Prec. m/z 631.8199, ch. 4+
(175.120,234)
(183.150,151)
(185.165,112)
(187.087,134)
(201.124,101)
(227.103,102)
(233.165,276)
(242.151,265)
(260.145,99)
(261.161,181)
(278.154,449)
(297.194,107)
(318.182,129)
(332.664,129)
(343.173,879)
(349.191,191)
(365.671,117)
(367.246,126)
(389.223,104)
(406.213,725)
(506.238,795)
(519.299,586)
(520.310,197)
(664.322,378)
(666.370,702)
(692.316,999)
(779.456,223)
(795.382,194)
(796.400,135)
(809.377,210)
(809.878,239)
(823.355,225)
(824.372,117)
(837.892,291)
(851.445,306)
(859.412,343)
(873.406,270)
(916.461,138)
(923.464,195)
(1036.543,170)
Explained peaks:
b5: 692.316
b3: 343.173
b4: 506.238
y4: 406.213
y6: 666.370
y5: 519.299
y2: 278.154
a5: 664.322
y16^2+: 851.445
b14^2+: 837.892
int LF-28: 233.165
b15^2+: 873.406
int GAL: 242.151
b13^2+ isotope: 809.878
b6: 823.355
y7: 779.456
b13^2+: 809.377
y3: 349.191
int LF: 261.161
int FLG: 318.182
int PLR: 367.246
int PE: 227.103
y2-18: 260.145
Sequence: RADYWMPLRPESDGALFLGAMK, 99%
Chemical formula: C114H174N30O31S2
Monoisotopic mass: 2523.2403 Da
Mass error: +4.0 ppm
Explained intensity: 76%
Bond coverage: 12 of 21
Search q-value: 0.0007
Source protein: Putative Nitrite oxidoreductase, alpha subunit (NITMOv2_4538, A0A0K2GJY5)
Residues: 344-365
Organism: Nitrospira moscoviensis

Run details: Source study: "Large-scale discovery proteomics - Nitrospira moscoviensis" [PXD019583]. The sample comes from Nitrospira moscoviensis. Soluble proteins: bead/sonication lysis, TCA precipitation, urea, DTT/IAM, trypsin, high pH RP fractionation (8 fractions). Membranes: French press, ultracentrifugation, DDM solubilisation, LysC/trypsin/chymotrypsin digests, Oasis HLB. Nano-LC DDA on Q Exactive Plus, duplicate injections. The sample: strain: M-1; genome: NZ_CP011801.1; material: cells; medium: NOB mineral salts medium with nitrite; setting: membrane bioreactor, steady state; extract: membrane protein fraction (DDM solubilised). The peptides come from proteins digested with trypsin.